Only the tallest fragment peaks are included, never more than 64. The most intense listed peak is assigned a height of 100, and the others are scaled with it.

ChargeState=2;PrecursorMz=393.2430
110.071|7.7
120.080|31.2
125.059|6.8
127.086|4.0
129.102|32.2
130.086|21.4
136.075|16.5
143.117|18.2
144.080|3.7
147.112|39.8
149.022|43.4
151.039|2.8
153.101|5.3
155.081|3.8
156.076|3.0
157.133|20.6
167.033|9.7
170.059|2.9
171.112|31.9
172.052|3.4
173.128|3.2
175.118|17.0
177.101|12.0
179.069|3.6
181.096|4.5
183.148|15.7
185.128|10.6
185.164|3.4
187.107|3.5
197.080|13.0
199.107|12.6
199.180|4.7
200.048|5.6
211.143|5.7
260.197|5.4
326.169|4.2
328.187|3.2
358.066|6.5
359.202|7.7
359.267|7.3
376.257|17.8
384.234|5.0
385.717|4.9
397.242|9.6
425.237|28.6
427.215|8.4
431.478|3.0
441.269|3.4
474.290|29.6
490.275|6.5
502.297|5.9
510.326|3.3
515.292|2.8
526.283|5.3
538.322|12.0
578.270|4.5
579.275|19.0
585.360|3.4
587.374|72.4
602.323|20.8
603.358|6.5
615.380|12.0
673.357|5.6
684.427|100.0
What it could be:
  TPLDVIK (0.95)
Modifications: none; Chemical formula: C36H64N8O11; Monoisotopic mass: 784.4695 Da; Mass error: +2.5 ppm; Matched intensity: 53%; Backbone bonds with an ion: 6 of 6; Residues the ladder does not order: none
Ion assignments:
110.071|7.7 (n/a)
120.080|31.2 (n/a)
125.059|6.8 (n/a)
127.086|4.0 (n/a)
129.102|32.2 (y1-H2O)
130.086|21.4 (y1-NH3)
136.075|16.5 (n/a)
143.117|18.2 (n/a)
144.080|3.7 (n/a)
147.112|39.8 (y1)
149.022|43.4 (n/a)
151.039|2.8 (n/a)
153.101|5.3 (n/a)
155.081|3.8 (n/a)
156.076|3.0 (n/a)
157.133|20.6 (n/a)
167.033|9.7 (n/a)
170.059|2.9 (n/a)
171.112|31.9 (a2)
172.052|3.4 (n/a)
173.128|3.2 (n/a)
175.118|17.0 (n/a)
177.101|12.0 (n/a)
179.069|3.6 (n/a)
181.096|4.5 (b2-H2O)
183.148|15.7 (internal PL-CO)
185.128|10.6 (n/a)
185.164|3.4 (n/a)
187.107|3.5 (n/a)
197.080|13.0 (n/a)
199.107|12.6 (b2)
199.180|4.7 (n/a)
200.048|5.6 (n/a)
211.143|5.7 (internal PL)
260.197|5.4 (y2)
326.169|4.2 (internal PLD)
328.187|3.2 (internal LDV)
358.066|6.5 (n/a)
359.202|7.7 (n/a)
359.267|7.3 (y3)
376.257|17.8 (n/a)
384.234|5.0 (p-H2O²⁺)
385.717|4.9 (n/a)
397.242|9.6 (n/a)
425.237|28.6 (internal PLDV)
427.215|8.4 (b4)
431.478|3.0 (n/a)
441.269|3.4 (internal LDVI)
474.290|29.6 (y4)
490.275|6.5 (n/a)
502.297|5.9 (n/a)
510.326|3.3 (n/a)
515.292|2.8 (n/a)
526.283|5.3 (b5)
538.322|12.0 (internal PLDVI)
578.270|4.5 (n/a)
579.275|19.0 (n/a)
585.360|3.4 (n/a)
587.374|72.4 (y5)
602.323|20.8 (n/a)
603.358|6.5 (n/a)
615.380|12.0 (n/a)
673.357|5.6 (n/a)
684.427|100.0 (y6)

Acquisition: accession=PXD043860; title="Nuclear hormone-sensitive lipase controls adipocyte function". Sampled organism(s): Homo sapiens. enzyme=trypsin. Which instrument? Q Exactive. Where isotope peaks gave a fragment's charge, it was converted to its singly charged m/z.